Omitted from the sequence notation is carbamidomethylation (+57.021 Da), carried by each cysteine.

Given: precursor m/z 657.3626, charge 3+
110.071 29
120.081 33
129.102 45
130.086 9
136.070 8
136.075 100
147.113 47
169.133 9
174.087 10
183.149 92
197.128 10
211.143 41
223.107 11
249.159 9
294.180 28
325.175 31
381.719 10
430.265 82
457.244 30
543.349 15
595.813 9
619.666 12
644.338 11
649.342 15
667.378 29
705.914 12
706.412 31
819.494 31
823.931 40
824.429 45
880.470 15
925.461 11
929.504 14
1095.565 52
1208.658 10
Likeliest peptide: IPIGPFHIGLEEPIYFK [99%]
Elemental formula: C98H144N20O23
Matched intensity: 70%
Source protein: Carbon monoxide-induced hydrogenase, large subunit (NAMH_1057, B9L9Z8)
Protein positions: 5-21
Precursor neutral mass: 1969.066 Da
Residues the ladder does not order: G4-H7, G9-L10, P13-I14
Matched peaks: imm(Y) (136.075); a2 (183.149); y9 (1095.565); y1 (147.113); y14^2+ M+1 (824.429); y1-18 (129.102); b2 (211.143); y14^2+ (823.931); imm(F) (120.081); y3 (457.244); imm(H) (110.071); y5 (667.378); y2 (294.180); int(PIGPFH) (649.342); y15^2+ (880.470); y16^3+ (619.666); y7 (925.461); y10 (1208.658); b7^2+ (381.719); y1-17 (130.086)

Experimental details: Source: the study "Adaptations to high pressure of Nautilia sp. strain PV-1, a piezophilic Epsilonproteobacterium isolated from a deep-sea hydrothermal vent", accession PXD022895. The sample derives from Nautilia sp. PV-1. Recorded for this sample: strain: PV-1; material: cells; genome: NZ_CP026530. Enzyme used for proteolysis: trypsin. Note that the instrument was Q Exactive HF.